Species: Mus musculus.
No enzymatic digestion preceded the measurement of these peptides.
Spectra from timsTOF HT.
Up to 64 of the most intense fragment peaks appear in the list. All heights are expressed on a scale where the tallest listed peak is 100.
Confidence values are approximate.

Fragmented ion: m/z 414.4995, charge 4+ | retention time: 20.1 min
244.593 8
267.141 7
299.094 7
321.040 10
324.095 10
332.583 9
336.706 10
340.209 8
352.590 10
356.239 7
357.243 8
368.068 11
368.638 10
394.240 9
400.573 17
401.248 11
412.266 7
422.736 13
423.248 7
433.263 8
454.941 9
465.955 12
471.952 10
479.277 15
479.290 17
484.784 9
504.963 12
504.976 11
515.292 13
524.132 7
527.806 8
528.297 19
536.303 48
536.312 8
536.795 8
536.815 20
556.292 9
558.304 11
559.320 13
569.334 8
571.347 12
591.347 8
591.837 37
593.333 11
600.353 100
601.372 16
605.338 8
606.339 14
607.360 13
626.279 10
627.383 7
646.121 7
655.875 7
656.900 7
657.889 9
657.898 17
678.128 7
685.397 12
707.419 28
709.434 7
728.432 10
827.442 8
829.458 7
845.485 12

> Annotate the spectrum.
m/z 422.736: y7++
m/z 479.277: y8++
m/z 536.303: y9++
m/z 600.353: y10++
m/z 400.573: y10+++
m/z 656.900: y11++
m/z 707.419: y12++
m/z 471.952: y12+++
m/z 504.976: y13+++
m/z 556.292: y4-NH3+
m/z 827.442: y7-NH3+
m/z 591.347: y10-H2O++
m/z 591.837: y10-NH3++

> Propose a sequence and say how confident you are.
AAVTLKNLTGLNQRR
Posterior probability: 0.99
Competing matches: none close